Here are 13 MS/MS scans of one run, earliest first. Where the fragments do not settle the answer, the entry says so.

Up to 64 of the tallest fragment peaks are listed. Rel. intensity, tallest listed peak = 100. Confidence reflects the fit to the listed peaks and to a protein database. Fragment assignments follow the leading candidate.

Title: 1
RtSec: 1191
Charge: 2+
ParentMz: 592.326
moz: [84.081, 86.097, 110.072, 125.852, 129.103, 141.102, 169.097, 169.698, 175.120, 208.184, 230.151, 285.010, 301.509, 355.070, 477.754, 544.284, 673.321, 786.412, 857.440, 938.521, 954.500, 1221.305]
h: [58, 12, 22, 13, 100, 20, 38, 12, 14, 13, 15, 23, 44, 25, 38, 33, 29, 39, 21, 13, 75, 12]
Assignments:
y1 +R 175.12
y5 544.28
y6 +E 673.32
y7 +L 786.41
y8 +A 857.44
y9 +P 954.50
y9++ 477.75
b2 +KT 230.15
internal PA-CO 141.10
internal PA 169.10
immonium K-NH3 84.08
immonium L/I 86.10
Match: KTPALEGSPQR
Confidence in the match: 99%
Alternative assignments: nothing close

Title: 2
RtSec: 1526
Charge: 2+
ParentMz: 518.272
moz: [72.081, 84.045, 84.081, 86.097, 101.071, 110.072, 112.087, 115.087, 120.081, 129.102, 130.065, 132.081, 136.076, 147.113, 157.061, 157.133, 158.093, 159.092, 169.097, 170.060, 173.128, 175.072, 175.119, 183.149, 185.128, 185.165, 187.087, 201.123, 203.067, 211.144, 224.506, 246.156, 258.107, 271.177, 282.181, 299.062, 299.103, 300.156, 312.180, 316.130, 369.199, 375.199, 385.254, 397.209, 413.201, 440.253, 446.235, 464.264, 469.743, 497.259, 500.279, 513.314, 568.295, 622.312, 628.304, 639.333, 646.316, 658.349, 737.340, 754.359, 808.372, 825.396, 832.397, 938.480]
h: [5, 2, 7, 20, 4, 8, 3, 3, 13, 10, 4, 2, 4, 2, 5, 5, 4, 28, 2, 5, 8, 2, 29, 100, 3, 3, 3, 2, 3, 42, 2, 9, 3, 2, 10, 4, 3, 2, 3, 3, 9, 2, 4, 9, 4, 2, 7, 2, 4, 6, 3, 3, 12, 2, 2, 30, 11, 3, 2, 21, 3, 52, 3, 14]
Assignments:
y1 +R 175.12
y2 +H 312.18
y3 +G 369.20
y4 +Q 497.26
y5 +A 568.30
y6 +A 639.33
y7 +D 754.36
y8 +A 825.40
y8++ 413.20
y9 +L 938.48
y9++ 469.74
b2 +PL 211.14
b3 +A 282.18
b4 +D 397.21
y1-NH3 158.09
y6-NH3 622.31
y7-NH3 737.34
y8-NH3 808.37
a2 183.15
internal LA-CO 157.13
internal LA 185.13
internal ADA 258.11
internal LAD 300.16
immonium Q-NH3 84.05
immonium L/I 86.10
immonium Q 101.07
immonium H 110.07
immonium R-NH3 112.09
Match: PLADAAQGHR
Confidence in the match: 99%
Alternative assignments: nothing close

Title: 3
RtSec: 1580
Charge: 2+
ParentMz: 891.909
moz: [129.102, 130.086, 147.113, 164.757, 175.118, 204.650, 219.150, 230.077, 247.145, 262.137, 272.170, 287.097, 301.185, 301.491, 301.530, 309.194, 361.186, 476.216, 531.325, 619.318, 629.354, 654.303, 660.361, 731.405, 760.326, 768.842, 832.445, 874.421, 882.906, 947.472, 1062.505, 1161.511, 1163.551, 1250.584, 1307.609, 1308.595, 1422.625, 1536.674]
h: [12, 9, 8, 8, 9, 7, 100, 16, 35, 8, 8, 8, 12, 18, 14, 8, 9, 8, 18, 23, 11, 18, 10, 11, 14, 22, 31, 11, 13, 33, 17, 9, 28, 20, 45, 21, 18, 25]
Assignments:
y1 +K 147.11
y2 +D 262.14
y4 +RL 531.33
y5 +E 660.36
y6 +A 731.41
y7 +T 832.45
y8 +D 947.47
y9 +D 1062.51
y10 +T 1163.55
y11 +S 1250.58
y12 +G 1307.61
y12++ 654.30
y13 +D 1422.63
y14 +N 1536.67
y14++ 768.84
b2 +FV 247.15
b3 +N 361.19
b4 +D 476.22
y1-H2O 129.10
y1-NH3 130.09
y14-NH3++ 760.33
a2 219.15
p-H2O++ 882.91
internal ND 230.08
internal NDG 287.10
Match: FVNDGSTDDTAERLDK
Confidence in the match: 99%
Alternative assignments: nothing close

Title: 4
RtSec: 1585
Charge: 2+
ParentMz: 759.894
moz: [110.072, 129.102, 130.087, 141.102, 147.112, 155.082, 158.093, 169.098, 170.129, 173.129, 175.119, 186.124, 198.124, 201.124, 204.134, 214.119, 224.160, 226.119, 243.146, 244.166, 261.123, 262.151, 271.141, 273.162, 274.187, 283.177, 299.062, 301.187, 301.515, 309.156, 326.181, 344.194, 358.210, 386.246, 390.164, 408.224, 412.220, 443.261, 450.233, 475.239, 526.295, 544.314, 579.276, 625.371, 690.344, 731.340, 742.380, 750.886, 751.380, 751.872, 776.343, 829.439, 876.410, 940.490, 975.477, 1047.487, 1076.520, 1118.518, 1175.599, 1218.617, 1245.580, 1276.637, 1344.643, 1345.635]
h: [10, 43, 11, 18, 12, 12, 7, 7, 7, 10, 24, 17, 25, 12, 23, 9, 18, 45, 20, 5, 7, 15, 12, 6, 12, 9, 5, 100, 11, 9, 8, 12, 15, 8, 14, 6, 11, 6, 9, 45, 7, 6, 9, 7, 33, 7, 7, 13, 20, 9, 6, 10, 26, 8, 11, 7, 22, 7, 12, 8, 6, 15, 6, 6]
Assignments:
y1 +K 147.11
y2 +G 204.13
y3 +P 301.19
y6 +PYE 690.34
y8 +GE 876.41
y9 +V 975.48
y10 +T 1076.52
y11 +V 1175.60
y12 +T 1276.64
b2 +GK[+57.0215] 243.15
b3 +T 344.19
b4 +V 443.26
b5 +T 544.31
b8 +VGE 829.44
b11 +PYE 1218.62
y1-H2O 129.10
y1-NH3 130.09
y2-H2O 186.12
y3-H2O 283.18
y4-H2O 412.22
b2-NH3 226.12
b3-H2O 326.18
b5-H2O 526.30
b6-H2O 625.37
p-H2O++ 750.89
p-NH3++ 751.38
internal PG 155.08
internal TV-CO 173.13
internal TV 201.12
internal PY 261.12
internal EPY 390.16
Match: GK[+57.0215]TVTVGEPYEPGK
Confidence in the match: 35%
Alternative assignments: [+57.0215]-GKTVTVGEPYEPGK [35%]; another sequence or form [30%]

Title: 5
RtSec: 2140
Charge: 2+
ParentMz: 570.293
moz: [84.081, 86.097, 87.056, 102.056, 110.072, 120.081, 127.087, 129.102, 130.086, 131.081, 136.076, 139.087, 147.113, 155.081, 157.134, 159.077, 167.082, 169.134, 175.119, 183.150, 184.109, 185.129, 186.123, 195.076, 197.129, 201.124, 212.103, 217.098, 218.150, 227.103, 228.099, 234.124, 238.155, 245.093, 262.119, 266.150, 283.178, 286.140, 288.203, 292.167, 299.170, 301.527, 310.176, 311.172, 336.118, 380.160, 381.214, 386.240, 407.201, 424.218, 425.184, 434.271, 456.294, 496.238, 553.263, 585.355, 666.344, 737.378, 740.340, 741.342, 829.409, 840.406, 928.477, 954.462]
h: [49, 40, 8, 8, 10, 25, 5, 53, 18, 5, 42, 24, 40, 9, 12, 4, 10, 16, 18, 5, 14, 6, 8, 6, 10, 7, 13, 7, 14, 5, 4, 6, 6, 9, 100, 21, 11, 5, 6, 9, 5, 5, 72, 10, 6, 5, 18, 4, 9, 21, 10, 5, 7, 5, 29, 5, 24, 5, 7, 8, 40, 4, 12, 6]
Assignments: nothing assigned
Match: not identified

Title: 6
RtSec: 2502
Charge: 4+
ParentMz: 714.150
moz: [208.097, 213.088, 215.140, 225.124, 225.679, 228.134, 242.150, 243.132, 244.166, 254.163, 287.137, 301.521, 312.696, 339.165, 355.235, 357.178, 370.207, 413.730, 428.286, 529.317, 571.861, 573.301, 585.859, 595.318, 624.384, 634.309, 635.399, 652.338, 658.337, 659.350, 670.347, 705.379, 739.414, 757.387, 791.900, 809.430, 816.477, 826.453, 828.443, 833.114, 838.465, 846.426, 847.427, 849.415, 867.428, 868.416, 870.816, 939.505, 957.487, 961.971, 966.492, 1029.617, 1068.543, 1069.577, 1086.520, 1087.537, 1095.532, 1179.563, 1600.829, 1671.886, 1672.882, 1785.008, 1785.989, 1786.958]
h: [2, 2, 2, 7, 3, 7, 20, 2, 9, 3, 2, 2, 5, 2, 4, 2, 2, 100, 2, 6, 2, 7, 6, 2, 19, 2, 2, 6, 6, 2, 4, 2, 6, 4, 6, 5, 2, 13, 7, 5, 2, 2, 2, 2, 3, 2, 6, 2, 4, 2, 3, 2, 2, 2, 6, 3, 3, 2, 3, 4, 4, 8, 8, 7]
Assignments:
y5 573.30
y7 +PR 826.45
y7++ 413.73
y16++ 791.90
y25+++ 833.11
y26+++ +L 870.82
b2 +LQ 242.15
b3 +L 355.24
b10++ 529.32
b11++ +L 585.86
b12++ +V 635.40
y2-NH3 287.14
b2-NH3 225.12
internal DP 213.09
internal RP 254.16
internal QLAG 370.21
internal PRPTAE 652.34
Match: LQLAGHRPLALVGGATGQIGDPRPTAER at M+2
Confidence in the match: 90%
Alternative assignments: nothing close

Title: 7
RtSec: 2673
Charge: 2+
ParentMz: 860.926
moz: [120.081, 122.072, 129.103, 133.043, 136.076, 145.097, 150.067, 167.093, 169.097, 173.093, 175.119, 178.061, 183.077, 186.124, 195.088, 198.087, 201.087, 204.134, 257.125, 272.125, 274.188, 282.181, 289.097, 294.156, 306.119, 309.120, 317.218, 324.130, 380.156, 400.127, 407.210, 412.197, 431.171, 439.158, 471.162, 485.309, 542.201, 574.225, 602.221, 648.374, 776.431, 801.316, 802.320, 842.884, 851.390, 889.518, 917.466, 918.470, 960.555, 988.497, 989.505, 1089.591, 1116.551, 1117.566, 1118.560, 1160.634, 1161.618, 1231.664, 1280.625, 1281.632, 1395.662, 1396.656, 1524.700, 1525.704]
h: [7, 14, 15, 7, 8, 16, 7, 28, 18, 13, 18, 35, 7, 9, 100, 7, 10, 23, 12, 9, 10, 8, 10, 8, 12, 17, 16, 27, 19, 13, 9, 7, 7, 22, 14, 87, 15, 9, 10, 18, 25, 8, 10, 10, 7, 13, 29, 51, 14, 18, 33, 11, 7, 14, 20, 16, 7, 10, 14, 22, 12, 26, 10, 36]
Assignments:
y2 +GK 204.13
y3 +I 317.22
y5 +PA 485.31
y6 +Y 648.37
y8 +GA 776.43
y9 +L 889.52
y10 +A 960.56
y11 +E 1089.59
y12 +A 1160.63
y13 +A 1231.66
b2 +EA 201.09
y1-H2O 129.10
y2-H2O 186.12
b2-H2O 183.08
b4-H2O 400.13
b5-H2O 471.16
b6-H2O 542.20
a2 173.09
internal AAE 272.13
internal PAI 282.18
internal AGC[+57.0215] 289.10
immonium C(cam) 133.04
immonium Y 136.08
Match: EAGC[+57.0215]AAAEALGAYPAIGK at M+1
Confidence in the match: 99%
Alternative assignments: nothing close

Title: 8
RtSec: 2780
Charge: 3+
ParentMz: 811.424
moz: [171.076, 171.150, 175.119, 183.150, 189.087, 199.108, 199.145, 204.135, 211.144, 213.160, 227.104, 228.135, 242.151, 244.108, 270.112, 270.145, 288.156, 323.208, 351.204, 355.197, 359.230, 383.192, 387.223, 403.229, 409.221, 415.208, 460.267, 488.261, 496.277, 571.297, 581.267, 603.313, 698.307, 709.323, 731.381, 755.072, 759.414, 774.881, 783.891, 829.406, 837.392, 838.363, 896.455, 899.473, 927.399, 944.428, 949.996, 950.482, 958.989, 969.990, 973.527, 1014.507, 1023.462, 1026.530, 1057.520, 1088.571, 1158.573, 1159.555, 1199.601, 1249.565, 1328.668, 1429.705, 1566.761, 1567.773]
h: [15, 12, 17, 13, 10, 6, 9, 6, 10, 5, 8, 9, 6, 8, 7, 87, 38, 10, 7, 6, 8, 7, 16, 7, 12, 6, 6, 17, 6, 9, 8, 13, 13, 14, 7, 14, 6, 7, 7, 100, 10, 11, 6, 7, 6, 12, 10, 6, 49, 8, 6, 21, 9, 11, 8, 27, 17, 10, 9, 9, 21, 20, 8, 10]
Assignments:
y1 +R 175.12
y3 +VE 403.23
y5 +AE 603.31
y7 +PE 829.41
y7++ 415.21
y8 +D 944.43
y9 +L 1057.52
y10 +T 1158.57
y12 +GL 1328.67
y13 +T 1429.71
y14 +H 1566.76
y14++ 783.89
y18++ 958.99
b2 +ST 189.09
b3 +V 288.16
b4 +V 387.22
b19++ 950.48
y8-NH3 927.40
y14-H2O++ 774.88
y18-H2O++ 950.00
y19-NH3++ 1014.51
b2-H2O 171.08
b3-H2O 270.15
a4 359.23
internal VV-CO 171.15
internal PE-CO 199.11
internal VV 199.15
internal PE 227.10
internal VQ 228.14
internal PGPV 351.20
internal HTGL 409.22
internal PGPVH 488.26
y14 iso1 1567.77
Match: STVVQPGPVHTGLTLDPEAEVER at M+1
Confidence in the match: 99%
Alternative assignments: nothing close

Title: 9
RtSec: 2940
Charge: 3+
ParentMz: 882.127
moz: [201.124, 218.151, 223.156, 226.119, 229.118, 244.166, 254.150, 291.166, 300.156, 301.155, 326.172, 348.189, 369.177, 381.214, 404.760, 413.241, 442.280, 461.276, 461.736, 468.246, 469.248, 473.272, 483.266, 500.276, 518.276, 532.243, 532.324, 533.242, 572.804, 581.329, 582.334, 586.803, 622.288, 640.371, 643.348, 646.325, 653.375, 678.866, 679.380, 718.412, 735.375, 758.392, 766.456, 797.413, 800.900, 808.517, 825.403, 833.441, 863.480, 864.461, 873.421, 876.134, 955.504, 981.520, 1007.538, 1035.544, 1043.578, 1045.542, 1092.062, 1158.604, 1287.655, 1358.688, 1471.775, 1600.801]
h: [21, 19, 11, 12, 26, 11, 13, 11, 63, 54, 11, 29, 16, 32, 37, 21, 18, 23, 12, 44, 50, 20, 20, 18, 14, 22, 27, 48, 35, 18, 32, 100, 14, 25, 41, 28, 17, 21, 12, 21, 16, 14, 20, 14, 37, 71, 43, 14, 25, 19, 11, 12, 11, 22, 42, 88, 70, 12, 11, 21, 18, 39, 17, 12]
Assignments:
y3 +SGK 291.17
y4 +G 348.19
y5 +L 461.28
y8 +SVA 718.41
y9 +D 833.44
y11 +PL 1043.58
y12 +D 1158.60
y13 +E 1287.66
y14 +A 1358.69
y15 +I 1471.78
b7 825.40
b8++ +P 461.74
b9 +I 1035.54
b9++ 518.28
b10++ +H 586.80
b11++ +I 643.35
b12++ +A 678.87
b14 +ED 1600.80
b14++ 800.90
b20++ 1092.06
y21-H2O++ 1045.54
a7 797.41
internal DPL 326.17
internal PIHIA 532.32
Match: LRHETGMPIHIAEDPLDSVALGSGK at M+1
Confidence in the match: 99%
Alternative assignments: nothing close

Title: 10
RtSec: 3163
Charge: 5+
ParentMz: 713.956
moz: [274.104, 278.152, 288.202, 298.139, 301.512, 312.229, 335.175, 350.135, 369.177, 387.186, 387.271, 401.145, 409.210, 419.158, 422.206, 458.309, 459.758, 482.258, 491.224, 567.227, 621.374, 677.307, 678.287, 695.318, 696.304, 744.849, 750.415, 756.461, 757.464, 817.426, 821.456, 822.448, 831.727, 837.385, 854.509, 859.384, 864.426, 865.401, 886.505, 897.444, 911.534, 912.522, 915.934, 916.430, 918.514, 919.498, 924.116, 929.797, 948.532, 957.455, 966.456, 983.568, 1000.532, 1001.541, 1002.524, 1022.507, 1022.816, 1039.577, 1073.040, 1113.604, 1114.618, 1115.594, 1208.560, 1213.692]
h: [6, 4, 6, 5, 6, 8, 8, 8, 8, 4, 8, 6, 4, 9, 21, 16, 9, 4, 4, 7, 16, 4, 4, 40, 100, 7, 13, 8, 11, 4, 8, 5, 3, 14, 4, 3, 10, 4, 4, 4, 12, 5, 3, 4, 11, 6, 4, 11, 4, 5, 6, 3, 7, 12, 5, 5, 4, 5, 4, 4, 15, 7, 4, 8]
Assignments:
y6 817.43
y6++ 409.21
y13++ 744.85
y16++ +GGA 837.39
y24+++ 864.43
y25+++ +V 897.44
y26+++ +P 929.80
b4 387.19
b28+++ 916.43
b4-H2O 369.18
b5-H2O 482.26
Match: GVETLGGYPVVVRPSFTMGGAGSGFAHDEDELRR at M+2
Confidence in the match: 60%
Alternative assignments: another sequence or form [40%]

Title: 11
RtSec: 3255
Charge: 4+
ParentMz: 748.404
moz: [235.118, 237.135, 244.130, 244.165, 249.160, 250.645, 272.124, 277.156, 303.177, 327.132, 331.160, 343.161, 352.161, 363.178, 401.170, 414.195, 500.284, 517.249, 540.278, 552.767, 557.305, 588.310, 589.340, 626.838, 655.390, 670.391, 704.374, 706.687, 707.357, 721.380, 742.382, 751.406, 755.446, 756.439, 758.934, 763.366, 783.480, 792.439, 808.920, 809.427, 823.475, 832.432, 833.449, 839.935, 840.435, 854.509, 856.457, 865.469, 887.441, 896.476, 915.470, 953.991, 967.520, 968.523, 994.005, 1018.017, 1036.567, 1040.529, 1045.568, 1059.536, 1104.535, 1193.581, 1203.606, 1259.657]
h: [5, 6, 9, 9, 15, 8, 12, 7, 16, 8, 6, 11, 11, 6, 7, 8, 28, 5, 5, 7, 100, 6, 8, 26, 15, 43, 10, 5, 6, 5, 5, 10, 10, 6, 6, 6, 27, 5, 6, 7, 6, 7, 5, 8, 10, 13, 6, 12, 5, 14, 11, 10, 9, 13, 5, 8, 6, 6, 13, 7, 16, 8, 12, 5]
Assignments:
y4 500.28
y4++ 250.65
y5 +G 557.31
y6 +L 670.39
y7 +L 783.48
y8 +A 854.51
b2 +YL 277.16
b7 763.37
b11++ 517.25
b12 +A 1104.54
b12++ 552.77
b13 +V 1203.61
b17++ 839.94
b18++ +I 896.48
b19++ +D 953.99
b20++ +Q 1018.02
y5-NH3 540.28
b21-H2O++ 1059.54
a2 249.16
internal PH 235.12
internal DK 244.13
internal PHQ 363.18
internal LDGD 401.17
internal PHQLID 704.37
b17++ iso1 840.44
Match: YLDGDKAGAAAAVPHQLIDQTALLGPVER at M+1
Confidence in the match: 99%
Alternative assignments: nothing close

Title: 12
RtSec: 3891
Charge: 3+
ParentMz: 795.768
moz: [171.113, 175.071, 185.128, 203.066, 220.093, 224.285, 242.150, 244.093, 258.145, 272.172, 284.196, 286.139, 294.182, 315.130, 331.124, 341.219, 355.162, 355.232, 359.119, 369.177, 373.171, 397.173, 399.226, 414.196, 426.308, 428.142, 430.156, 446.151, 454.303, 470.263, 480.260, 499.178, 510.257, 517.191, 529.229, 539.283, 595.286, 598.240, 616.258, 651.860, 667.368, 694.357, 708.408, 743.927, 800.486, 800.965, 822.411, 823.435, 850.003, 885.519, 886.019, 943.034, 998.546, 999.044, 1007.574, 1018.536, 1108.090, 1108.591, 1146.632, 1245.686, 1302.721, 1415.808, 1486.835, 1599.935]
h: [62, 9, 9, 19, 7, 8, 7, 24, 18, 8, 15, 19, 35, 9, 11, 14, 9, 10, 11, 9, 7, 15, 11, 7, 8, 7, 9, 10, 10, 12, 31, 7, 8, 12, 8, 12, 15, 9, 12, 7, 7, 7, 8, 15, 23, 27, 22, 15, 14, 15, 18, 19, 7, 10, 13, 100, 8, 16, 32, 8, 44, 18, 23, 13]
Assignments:
y2 +FK 294.18
y3 +W 480.26
y4 +D 595.29
y5 +V 694.36
y7 +GA 822.41
y9 +PV 1018.54
y10 +K 1146.63
y11 +V 1245.69
y12 +G 1302.72
y12++ 651.86
y13 +L 1415.81
y13++ 708.41
y14 +A 1486.84
y14++ 743.93
y15 +L 1599.94
y16++ +V 850.00
y17++ +A 885.52
y18++ +D 943.03
y21++ +SDQ 1108.09
b2 +GL 171.11
b3 +S 258.15
b4 +D 373.17
b6 +QD 616.26
y19-NH3++ 998.55
b4-H2O 355.16
b6-H2O 598.24
internal SD-CO 175.07
internal LA 185.13
internal SD 203.07
internal ALG 242.15
internal DQ 244.09
internal AVL 284.20
internal DAV 286.14
internal QDA 315.13
internal SDQ 331.12
internal ALGV 341.22
internal AVLA 355.23
internal DQD 359.12
internal DAVL 399.23
internal QDAV 414.20
internal DQDA 430.16
internal SDQD 446.15
internal PVGAVD 539.28
y17++ iso1 886.02
y19-NH3++ iso1 999.04
y21++ iso1 1108.59
Match: GLSDQDAVLALGVKPVGAVDWFK
Confidence in the match: 99%
Alternative assignments: nothing close

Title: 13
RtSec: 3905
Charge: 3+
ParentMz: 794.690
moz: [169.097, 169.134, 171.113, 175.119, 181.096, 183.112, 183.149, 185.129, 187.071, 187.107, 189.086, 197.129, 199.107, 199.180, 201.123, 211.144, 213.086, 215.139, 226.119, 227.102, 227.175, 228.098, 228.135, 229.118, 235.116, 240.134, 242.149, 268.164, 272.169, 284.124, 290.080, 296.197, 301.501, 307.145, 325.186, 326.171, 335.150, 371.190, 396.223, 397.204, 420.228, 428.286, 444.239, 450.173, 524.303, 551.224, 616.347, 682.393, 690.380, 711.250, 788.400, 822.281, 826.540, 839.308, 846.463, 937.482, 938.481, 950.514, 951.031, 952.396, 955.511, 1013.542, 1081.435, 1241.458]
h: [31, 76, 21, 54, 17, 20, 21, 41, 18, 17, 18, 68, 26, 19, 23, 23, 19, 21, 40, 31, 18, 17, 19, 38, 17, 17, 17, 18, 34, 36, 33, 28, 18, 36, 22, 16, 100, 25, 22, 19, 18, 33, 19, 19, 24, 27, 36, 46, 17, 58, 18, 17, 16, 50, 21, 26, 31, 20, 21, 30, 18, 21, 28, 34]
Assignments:
y1 +R 175.12
y2 +C[+57.0215] 335.15
y3 +D 450.17
y4 +T 551.22
y5 +C[+57.0215] 711.25
y6 +Q 839.31
y7 +L 952.40
y8 +E 1081.44
y9 +C[+57.0215] 1241.46
b2 +ST 189.09
b10 955.51
y6-NH3 822.28
b3-H2O 228.10
b10-H2O 937.48
internal PVV 296.20
internal ELQ 371.19
internal PVVLD 524.30
Match: STGSPVVLDVWC[+57.0215]ELQC[+57.0215]TDC[+57.0215]R
Confidence in the match: 99%
Alternative assignments: nothing close

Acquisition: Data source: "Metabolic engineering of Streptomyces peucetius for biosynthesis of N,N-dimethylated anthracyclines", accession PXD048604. Material from Streptomyces peucetius subsp. caesius was analysed. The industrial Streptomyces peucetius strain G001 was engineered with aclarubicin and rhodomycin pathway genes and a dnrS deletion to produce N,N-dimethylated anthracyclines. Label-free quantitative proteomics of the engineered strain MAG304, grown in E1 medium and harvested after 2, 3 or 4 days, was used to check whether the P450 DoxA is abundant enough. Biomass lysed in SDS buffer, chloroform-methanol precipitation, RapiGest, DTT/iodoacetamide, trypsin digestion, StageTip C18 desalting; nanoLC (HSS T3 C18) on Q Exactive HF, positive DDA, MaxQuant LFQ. Digested with trypsin. Data were collected with HCD fragmentation on Q Exactive HF.